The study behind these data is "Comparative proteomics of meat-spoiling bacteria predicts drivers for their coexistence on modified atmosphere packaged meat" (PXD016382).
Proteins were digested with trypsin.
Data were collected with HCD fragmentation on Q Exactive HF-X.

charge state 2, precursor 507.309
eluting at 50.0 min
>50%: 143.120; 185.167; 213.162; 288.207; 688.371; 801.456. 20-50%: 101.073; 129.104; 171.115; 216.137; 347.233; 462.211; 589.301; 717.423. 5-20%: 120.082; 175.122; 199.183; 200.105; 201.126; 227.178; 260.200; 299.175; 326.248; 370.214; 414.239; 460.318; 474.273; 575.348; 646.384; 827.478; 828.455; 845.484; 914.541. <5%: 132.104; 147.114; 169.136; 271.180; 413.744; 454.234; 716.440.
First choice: VLLVDADLR (0.99)
Formula: C45H80N12O14
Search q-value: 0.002
Observed mass: 1012.603 Da
Order not shown by the fragments: A6-D7
Assignments:
175.122,y(1)
185.167,a(2)
199.183,internal-LL-CO
213.162,b(2)
227.178,internal-LL
271.180,y(2)-NH3
288.207,y(2)
326.248,b(3)
474.273,y(4)
589.301,y(5)
688.371,y(6)
801.456,y(7)
914.541,y(8)